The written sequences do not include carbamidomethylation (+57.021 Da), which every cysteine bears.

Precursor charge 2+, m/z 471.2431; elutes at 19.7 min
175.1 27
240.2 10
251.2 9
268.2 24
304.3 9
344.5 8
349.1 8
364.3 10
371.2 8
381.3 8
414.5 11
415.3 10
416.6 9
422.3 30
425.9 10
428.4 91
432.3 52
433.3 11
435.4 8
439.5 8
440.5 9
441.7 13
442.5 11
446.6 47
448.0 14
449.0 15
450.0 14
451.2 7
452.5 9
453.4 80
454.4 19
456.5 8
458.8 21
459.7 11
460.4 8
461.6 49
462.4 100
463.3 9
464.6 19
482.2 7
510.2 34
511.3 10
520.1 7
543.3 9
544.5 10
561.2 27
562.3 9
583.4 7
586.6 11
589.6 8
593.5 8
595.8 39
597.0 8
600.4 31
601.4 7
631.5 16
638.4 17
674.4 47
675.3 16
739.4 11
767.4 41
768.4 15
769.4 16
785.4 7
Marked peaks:
175.1: y_1
304.3: y_2
432.3: y_3
561.2: y_4
674.4: y_5
268.2: b_2
381.3: b_3
510.2: b_4
638.4: b_5
767.4: b_6
543.3: y_4-H2O
251.2: b_2-NH3
364.3: b_3-NH3
240.2: a_2
482.2: a_4
462.4: p-H2O++
433.3: y_3 13C
511.3: b_4 13C
562.3: y_4 13C
675.3: y_5 13C
768.4: b_6 13C
Hits:
- [-17.0265]-QRLEQER (prob. 0.99)
Mods: cyclisation to pyroglutamate on the N-terminus; Theoretical neutral mass: 940.4726 Da; Mass error: -1.1 ppm; Cleavages seen: 5 of 6; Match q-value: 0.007; Neutral mass: 940.472 Da; Order taken from the database: Q1-R2

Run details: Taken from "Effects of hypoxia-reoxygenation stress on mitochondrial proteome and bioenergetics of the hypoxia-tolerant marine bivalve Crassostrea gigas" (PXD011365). The biological material was derived from Magallana gigas. The sample: material: gill mitochondria; extract: phosphoprotein-enriched mitochondrial proteins. Protein digestion was performed with trypsin. Spectra were acquired by CID fragmentation. MS2 resolution: low (0.5 m/z tolerance).